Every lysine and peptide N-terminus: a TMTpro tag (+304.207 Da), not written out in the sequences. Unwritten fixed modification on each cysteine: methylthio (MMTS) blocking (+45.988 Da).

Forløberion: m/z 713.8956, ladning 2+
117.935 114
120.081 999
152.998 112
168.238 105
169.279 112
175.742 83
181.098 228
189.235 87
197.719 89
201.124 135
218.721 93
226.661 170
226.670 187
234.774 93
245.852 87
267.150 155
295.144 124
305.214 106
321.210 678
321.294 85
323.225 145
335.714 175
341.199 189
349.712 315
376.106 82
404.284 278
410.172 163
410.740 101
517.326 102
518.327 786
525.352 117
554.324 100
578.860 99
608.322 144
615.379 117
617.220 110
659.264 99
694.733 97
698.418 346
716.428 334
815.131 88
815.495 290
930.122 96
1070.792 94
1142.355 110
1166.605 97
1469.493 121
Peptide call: VNPTVFFDIA 98%
PTMs: only the fixed ones
Calculated mass: 1425.7829 Da
Precursor mass error: -4.3 ppm
Share of listed intensity explained: 40%
Bond coverage: 5 of 9
Observed mass: 1425.777 Da
Specificity: one end was not made by the enzyme
Marked peaks:
m/z 120.081: imm. F
m/z 305.214: intact tag
m/z 404.284: b(1)
m/z 410.172: int FFD
m/z 518.327: b(2)
m/z 615.379: b(3)
m/z 698.418: b(4)-H2O
m/z 716.428: b(4)
m/z 815.495: b(5)

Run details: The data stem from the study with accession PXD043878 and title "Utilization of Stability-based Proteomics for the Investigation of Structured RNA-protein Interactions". Species: Homo sapiens. Sample conditions: strain: LNCaP; material: nuclear lysate. Protease for the digest: trypsin. MS2 spectra: HCD, acquired on Orbitrap Exploris 480.